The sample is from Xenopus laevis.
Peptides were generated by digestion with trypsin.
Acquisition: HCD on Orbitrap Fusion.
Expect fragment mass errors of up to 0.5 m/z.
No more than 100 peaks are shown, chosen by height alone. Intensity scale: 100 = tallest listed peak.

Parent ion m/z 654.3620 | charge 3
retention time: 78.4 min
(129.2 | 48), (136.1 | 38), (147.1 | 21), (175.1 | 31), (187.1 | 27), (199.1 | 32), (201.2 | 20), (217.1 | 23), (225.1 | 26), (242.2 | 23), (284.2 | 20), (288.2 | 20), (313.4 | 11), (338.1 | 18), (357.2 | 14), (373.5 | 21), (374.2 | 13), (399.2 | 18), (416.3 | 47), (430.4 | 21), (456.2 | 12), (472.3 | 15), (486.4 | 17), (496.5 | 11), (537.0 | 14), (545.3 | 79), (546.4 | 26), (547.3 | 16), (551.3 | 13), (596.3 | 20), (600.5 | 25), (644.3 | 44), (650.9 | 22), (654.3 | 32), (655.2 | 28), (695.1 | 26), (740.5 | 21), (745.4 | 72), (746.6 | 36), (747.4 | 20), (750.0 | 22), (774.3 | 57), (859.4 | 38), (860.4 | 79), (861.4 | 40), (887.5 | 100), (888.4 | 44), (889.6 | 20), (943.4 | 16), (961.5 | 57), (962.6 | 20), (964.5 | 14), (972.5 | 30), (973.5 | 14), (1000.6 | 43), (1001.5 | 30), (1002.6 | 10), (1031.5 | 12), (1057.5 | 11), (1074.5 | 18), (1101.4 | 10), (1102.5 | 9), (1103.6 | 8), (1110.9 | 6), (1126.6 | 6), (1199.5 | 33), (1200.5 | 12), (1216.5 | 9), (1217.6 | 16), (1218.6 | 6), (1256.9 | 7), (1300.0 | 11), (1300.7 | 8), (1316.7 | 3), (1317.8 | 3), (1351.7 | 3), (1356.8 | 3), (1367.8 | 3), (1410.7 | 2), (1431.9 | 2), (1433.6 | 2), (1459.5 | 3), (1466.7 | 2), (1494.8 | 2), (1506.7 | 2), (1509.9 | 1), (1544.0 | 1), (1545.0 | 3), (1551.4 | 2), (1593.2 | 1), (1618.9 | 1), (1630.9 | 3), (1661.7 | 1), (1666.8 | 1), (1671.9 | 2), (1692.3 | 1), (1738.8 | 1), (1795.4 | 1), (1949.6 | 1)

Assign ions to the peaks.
{"175.1": "y1+ +R", "288.2": "y2+ +L", "416.3": "y3+ +Q", "545.3": "y4+ +E", "644.3": "y5+ +V", "745.4": "y6+ +T", "860.4": "y7+ +D", "961.5": "y8+ +T", "1074.5": "y9+ +L", "774.3": "b6+", "887.5": "b7+ +L", "1000.6": "b8+ +L", "551.3": "b9++ +T", "1216.5": "b10+ +D", "399.2": "y3-NH3+", "472.3": "y8-H2O++", "1057.5": "y9-NH3+", "1316.7": "y11-H2O+", "338.1": "b3-H2O+", "199.1": "a2+", "546.4": "y4+ M+1", "746.6": "y6+ M+1", "861.4": "y7+ M+1", "888.4": "b7+ M+1", "962.6": "y8+ M+1", "1001.5": "b8+ M+1"}

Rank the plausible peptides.
LLERDFLLTDTVEQLR (99%)

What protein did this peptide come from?
Methionine--tRNA ligase, cytoplasmic (mars1.L, A0A8J1M5J2), residues 373 to 388; it is shared, with other genes numbering 1.

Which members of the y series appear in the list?
y1, y2, y3, y4, y5, y6, y7, y8 and y9.

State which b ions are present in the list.
b6, b7, b8, b9 and b10.

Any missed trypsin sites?
1 missed: after R4.